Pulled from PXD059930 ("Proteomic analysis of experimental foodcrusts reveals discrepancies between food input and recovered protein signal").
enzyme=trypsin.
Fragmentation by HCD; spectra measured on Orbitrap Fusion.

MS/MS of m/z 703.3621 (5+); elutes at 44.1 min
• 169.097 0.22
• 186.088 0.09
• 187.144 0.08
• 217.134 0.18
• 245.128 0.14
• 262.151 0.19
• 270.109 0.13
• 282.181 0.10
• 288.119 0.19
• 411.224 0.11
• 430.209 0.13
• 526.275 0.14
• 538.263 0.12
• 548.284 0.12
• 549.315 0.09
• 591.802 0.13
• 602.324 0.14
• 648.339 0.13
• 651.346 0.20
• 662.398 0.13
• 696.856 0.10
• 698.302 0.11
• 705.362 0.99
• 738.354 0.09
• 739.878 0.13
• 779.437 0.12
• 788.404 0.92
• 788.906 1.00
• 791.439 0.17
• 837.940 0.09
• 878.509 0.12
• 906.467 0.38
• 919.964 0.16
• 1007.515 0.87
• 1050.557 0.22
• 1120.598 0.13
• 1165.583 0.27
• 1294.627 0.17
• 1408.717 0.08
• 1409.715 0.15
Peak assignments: y2 +SR (262.151), y4 +FE (538.263), y5 +L (651.346), y6 +K (779.437), y7 +V (878.509), y9 +GD (1050.557), y10 +D (1165.583), y11 +E (1294.627), y13^2+ +AL (739.878), y14^2+ +P (788.404), y15^2+ +V (837.940), b7 (738.354), b10^2+ +PFI (548.284), b11^2+ +S (591.802), b12^2+ +L (648.339), b13 +N (1409.715), b13^2+ (705.362), b17^2+ (919.964), b13-NH3^2+ (696.856), internal-PA (169.097), internal-GQ (186.088), internal-PF-CO (217.134), internal-PF (245.128), internal-PAL (282.181), internal-PALE (411.224), internal-PFGQ (430.209), y14^2+ isotope (788.906)
Shortlist:
- SGAHKQEPFISLNPFGQVPALEDGDVKLFESR (confident, 99%)
Modified residues: none
Formula: C158H242N42O49
Monoisotopic mass: 3511.7736 Da
Mass error: +0.2 ppm
Share of listed intensity explained: 71%
Backbone bonds with an ion: 16 of 31
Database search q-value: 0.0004
Source protein: glutathione transferase (BVRB_8g201810, A0A0J8E0F9)
Species: Beta vulgaris
Precursor neutral mass: 3511.774 Da